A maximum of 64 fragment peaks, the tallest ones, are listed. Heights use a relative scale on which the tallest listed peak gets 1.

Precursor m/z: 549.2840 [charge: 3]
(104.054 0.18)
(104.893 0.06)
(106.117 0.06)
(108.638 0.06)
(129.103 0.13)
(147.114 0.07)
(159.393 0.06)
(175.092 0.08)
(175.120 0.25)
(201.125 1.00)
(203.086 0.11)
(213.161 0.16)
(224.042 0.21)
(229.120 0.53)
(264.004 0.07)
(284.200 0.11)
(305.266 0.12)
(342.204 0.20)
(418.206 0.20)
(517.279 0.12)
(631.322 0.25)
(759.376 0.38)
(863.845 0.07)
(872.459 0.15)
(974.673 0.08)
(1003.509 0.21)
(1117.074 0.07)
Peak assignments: immonium M at 104.054, internal AM-CO at 175.092, y1 at 175.120, a2 at 201.125, internal AM at 203.086, internal LV at 213.161, b2 at 229.120, internal LVA at 284.200, b3 at 342.204, y3 at 418.206, y4 at 517.279, y5 at 631.322, y6 at 759.376, y7 at 872.459, y8 at 1003.509
Candidate: DLLVAMMIQNVQDR
Posterior probability: 99%
PTMs: none
Precursor mass error: -1.6 ppm
Matched intensity: 79%
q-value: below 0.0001
Residues the ladder does not order: D1-L2, V4-M6, Q12-D13

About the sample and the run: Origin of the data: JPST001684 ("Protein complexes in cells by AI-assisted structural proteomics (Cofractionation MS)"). The sample originates from Bacillus subtilis subsp. subtilis str. 168. Recorded for this sample: strain: 168. Enzyme: trypsin. Note that the instrument was Q Exactive.